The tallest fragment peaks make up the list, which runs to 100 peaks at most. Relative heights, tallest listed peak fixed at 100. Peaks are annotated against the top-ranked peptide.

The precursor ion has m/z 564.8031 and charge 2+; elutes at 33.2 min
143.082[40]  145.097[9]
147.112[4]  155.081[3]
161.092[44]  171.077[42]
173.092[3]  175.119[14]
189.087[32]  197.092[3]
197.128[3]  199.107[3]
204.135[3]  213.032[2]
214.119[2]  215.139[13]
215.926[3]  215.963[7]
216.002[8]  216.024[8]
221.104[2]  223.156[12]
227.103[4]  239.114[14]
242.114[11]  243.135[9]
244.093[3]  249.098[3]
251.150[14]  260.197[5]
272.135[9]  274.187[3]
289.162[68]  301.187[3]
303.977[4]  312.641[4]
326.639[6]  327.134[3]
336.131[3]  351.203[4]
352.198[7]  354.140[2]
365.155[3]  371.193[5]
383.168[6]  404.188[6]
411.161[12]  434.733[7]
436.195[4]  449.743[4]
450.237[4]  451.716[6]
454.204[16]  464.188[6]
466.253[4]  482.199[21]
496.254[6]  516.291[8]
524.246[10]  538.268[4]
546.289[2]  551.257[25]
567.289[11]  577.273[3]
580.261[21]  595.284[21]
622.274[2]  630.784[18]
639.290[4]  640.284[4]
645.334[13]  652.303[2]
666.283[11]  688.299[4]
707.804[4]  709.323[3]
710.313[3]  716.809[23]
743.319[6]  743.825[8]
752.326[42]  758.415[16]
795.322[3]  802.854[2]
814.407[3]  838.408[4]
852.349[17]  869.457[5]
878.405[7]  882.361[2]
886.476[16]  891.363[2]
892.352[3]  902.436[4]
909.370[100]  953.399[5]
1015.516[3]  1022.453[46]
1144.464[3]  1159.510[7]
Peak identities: 175.119 -> y1 | 215.139 -> a2 | 243.135 -> b2 | 274.187 -> y2 | 371.193 -> b3 | 434.733 -> y7-H2O^2+ | 516.291 -> y4 | 645.334 -> y5 | 758.415 -> y6 | 869.457 -> y7-NH3 | 886.476 -> y7 | 1015.516 -> y8
Peptide: LEQLENQVR, 90%
Modifications: none
Formula: C47H81N15O17
Precursor error: -1.6 ppm
Bonds covered: 7 of 8
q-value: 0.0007
Source protein: BRI3 binding protein (BRI3BP, F6QPX6)
Species: Bos taurus
Observed mass: 1127.592 Da
Residues whose order the peaks leave open: N6-Q7

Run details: Material from Bos taurus was analysed. Recorded for this sample: material: hypothalamic arcuate nucleus. Peptides were generated by digestion with trypsin. Fragment spectra were generated by HCD and measured on Q Exactive HF.